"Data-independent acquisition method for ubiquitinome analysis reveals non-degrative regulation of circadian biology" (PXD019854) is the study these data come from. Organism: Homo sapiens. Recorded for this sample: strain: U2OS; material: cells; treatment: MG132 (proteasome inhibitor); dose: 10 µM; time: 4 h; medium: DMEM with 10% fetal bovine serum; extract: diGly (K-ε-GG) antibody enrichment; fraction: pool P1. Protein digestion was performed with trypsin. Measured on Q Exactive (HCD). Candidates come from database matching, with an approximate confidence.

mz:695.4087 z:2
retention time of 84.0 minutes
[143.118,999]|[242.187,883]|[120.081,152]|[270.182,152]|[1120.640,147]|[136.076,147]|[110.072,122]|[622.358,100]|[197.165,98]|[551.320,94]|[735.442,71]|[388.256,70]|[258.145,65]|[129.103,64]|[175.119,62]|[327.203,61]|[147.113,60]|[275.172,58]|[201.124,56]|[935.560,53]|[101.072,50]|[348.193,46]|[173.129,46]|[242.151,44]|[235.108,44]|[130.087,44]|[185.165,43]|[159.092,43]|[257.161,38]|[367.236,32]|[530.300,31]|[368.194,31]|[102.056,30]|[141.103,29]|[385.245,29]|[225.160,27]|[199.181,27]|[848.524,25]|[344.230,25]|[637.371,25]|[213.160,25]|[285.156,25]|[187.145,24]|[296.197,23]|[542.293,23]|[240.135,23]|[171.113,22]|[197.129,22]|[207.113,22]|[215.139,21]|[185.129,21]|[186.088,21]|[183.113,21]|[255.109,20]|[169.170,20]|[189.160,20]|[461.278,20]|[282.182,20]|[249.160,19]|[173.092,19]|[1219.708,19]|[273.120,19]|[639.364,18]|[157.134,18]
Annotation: 147.113 is y1 +K, 275.172 is y2 +Q, 388.256 is y3 +L, 551.320 is y4 +Y, 622.358 is y5 +A, 735.442 is y6 +I, 848.524 is y7 +I, 935.560 is y8 +S, 1120.640 is y10 +GQ, 1219.708 is y11 +V, 171.113 is b1 +[Carbamidomethyl]-L, 270.182 is b2 +V, 327.203 is b3 +G, 542.293 is b5 +QS, 129.103 is y1-H2O, 130.087 is y1-NH3, 257.161 is y2-H2O, 258.145 is y2-NH3, 637.371 is b6-H2O, 143.118 is a1, 242.187 is a2, 157.134 is internal IA-CO, 173.129 is internal SI-CO, 183.113 is internal SI-H2O, 185.129 is internal IA, 186.088 is internal GQ, 201.124 is internal SI, 207.113 is internal AY-CO, 235.108 is internal AY, 242.151 is internal LQ, 255.109 is internal GQS-H2O, 273.120 is internal GQS, 285.156 is internal VGQ, 348.193 is internal IAY, 385.245 is internal SIIA, 461.278 is internal IIAY, 101.072 is Imm-Q, 136.076 is Imm-Y
Likeliest peptide: [Carbamidomethyl]-LVGQSIIAYLQK
Probability: 90%
Calculated mass: 1388.8028 Da
Error: +0.1 ppm
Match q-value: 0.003
Protein's organism: Homo sapiens
Precursor neutral mass: 1388.803 Da